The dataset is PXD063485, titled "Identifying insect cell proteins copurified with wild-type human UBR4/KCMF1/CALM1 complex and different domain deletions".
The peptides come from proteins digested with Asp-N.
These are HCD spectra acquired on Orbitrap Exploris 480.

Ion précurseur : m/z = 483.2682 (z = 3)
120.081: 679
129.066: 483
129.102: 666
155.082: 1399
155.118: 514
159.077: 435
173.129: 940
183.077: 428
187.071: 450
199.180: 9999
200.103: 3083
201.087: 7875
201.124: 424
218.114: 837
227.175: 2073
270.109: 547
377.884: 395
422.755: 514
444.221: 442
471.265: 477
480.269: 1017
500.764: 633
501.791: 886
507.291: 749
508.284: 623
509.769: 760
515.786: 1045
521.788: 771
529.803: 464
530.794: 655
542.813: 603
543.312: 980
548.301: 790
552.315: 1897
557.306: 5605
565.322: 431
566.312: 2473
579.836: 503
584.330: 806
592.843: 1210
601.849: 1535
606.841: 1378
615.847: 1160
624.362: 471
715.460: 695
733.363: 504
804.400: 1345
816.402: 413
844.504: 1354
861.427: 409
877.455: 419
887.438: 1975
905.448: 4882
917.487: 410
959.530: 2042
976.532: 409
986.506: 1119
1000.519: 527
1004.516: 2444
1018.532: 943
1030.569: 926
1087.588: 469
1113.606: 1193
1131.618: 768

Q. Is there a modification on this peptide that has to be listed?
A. None to report.

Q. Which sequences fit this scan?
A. LIGRKFEDATVQA
Match probability: 99%

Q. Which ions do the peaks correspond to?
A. [(120.081, "imm. F"), (159.077, "int DA-CO"), (173.129, "int TV-CO"), (187.071, "int DA"), (199.180, "a2"), (200.103, "y2-H2O"), (201.087, "y2-NH3"), (201.124, "int TV"), (218.114, "y2"), (227.175, "b2"), (422.755, "b7²⁺"), (480.269, "b8²⁺"), (515.786, "b9²⁺"), (557.306, "b10-H2O²⁺"), (566.312, "b10²⁺"), (606.841, "b11-H2O²⁺"), (615.847, "b11²⁺"), (715.460, "b6"), (844.504, "b7"), (959.530, "b8"), (1030.569, "b9"), (1113.606, "b10-H2O"), (1131.618, "b10")]

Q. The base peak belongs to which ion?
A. m/z 199.180 corresponds to a2, i.e. the first 2 residues (LI), charge 1+, minus CO.

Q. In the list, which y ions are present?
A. y2.